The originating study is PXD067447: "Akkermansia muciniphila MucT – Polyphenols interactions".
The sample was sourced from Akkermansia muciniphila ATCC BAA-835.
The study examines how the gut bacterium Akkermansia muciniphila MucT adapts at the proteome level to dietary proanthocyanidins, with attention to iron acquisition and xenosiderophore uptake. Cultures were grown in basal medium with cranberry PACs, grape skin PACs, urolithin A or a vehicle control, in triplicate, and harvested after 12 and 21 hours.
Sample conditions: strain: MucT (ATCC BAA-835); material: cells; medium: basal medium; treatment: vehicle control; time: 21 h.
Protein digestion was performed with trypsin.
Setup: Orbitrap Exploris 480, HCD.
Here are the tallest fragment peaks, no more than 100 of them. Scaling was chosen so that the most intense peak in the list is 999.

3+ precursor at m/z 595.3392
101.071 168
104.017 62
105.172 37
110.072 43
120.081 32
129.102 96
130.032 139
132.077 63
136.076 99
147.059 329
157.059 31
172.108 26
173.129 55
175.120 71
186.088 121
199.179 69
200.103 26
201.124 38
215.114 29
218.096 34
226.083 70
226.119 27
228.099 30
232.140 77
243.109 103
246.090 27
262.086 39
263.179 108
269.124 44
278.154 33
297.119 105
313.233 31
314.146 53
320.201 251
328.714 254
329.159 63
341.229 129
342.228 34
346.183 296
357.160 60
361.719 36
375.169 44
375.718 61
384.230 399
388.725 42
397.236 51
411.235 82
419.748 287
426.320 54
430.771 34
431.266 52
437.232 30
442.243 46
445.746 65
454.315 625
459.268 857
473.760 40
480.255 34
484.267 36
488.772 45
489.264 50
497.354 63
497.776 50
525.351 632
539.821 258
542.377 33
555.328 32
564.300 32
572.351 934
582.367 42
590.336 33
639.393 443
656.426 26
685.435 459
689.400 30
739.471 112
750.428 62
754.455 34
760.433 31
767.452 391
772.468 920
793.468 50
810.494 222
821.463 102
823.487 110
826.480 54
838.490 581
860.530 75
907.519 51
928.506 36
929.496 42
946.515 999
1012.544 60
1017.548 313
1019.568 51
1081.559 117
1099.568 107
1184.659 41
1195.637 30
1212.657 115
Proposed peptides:
- RALLANQAC(+71.04)SLILNGR | fairly confident
Modified residues: propionamide on C9; Elemental formula: C75H134N26O22S; Matched intensity: 78%; Bonds covered: 13 of 15; Source protein: Large ribosomal subunit protein bL17 (rplQ, B2UL54); Location: 18-33; Protein's organism: Akkermansia muciniphila; Measured neutral mass: 1782.996 Da; Order not fixed by the main ion series: R1-L3
Fragment assignments:
Imm-Q 101.071
int QA-CO 172.108
int SL-CO 173.129
y1 175.120
int AN 186.088
int QA 200.103
int SL 201.124
y2-NH3 215.114
int AC(+71.04)-CO 218.096
y2 232.140
int NQ 243.109
int AC(+71.04) 246.090
int C(+71.04)S 262.086
b5 2+ 263.179
a3 313.233
int ANQ 314.146
b6 2+ 320.201
y3-NH3 329.159
b3 341.229
y3 346.183
int C(+71.04)SL-H2O 357.160
int C(+71.04)SL 375.169
b7-NH3 2+ 375.718
b7 2+ 384.230
b8-NH3 2+ 411.235
b8 2+ 419.748
a4 426.320
y4-NH3 442.243
b4 454.315
y4 459.268
y8 2+ 473.760
a5 497.354
b5 525.351
y5-NH3 555.328
y10-H2O 2+ 564.300
y5 572.351
b6 639.393
y6 685.435
b7-NH3 750.428
y7-H2O 754.455
b7 767.452
y7 772.468
a8 810.494
b8-NH3 821.463
b8 838.490
y8-H2O 928.506
y8-NH3 929.496
y8 946.515
b9 1012.544
y9 1017.548
b10-H2O 1081.559
b10 1099.568
a11 1184.659
b11 1212.657